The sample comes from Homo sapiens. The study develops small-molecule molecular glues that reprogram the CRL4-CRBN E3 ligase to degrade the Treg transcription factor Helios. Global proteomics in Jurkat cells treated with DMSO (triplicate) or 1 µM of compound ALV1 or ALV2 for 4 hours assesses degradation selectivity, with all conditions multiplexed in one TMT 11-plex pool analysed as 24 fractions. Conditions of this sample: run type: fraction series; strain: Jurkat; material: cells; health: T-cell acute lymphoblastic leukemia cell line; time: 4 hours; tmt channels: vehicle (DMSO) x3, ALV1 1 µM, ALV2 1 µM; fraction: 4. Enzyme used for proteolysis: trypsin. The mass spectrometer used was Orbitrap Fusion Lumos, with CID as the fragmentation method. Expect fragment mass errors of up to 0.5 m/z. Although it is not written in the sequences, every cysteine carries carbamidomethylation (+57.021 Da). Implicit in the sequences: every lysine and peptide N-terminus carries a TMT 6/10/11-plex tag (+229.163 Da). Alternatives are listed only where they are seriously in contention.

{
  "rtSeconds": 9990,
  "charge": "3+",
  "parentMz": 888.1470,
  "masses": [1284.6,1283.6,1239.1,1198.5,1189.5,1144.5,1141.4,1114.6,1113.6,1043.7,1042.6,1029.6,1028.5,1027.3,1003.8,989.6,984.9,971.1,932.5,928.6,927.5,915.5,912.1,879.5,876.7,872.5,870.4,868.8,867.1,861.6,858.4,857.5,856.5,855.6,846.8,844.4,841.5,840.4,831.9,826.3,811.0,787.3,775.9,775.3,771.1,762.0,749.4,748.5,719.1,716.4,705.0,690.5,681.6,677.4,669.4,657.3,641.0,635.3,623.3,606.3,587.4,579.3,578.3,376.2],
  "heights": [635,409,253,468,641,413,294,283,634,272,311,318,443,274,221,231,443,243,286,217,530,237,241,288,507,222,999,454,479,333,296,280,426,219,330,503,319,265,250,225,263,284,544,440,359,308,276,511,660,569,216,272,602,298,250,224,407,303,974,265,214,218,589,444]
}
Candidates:
  AQIDSNIAHTVGLWSYATEK (prob. 99%)
PTMs: only the fixed ones; Mass error: +0.9 ppm; Intensity explained: 34%; Backbone bonds with an ion: 13 of 19; Protein match: Trafficking protein particle complex subunit 10 (TRAPPC10, P48553); Residues: 376-395; Species: Homo sapiens
Labelled peaks:
y1 376.2
y3 606.3
y4 677.4
y5 840.4
y6 927.5
y7 1113.6
y9 1283.6
y12 2+ 811.0
y13 2+ 846.8
y16 2+ 1003.8
y16 3+ 669.4
b4 657.3
b6 858.4
b8 1042.6
b10 2+ 641.0
b11 2+ 690.5
b12 2+ 719.1
b13 2+ 775.3
b14 2+ 868.8
b15 2+ 912.1
b19 2+ 1144.5
y6 isotope 928.6
y7 isotope 1114.6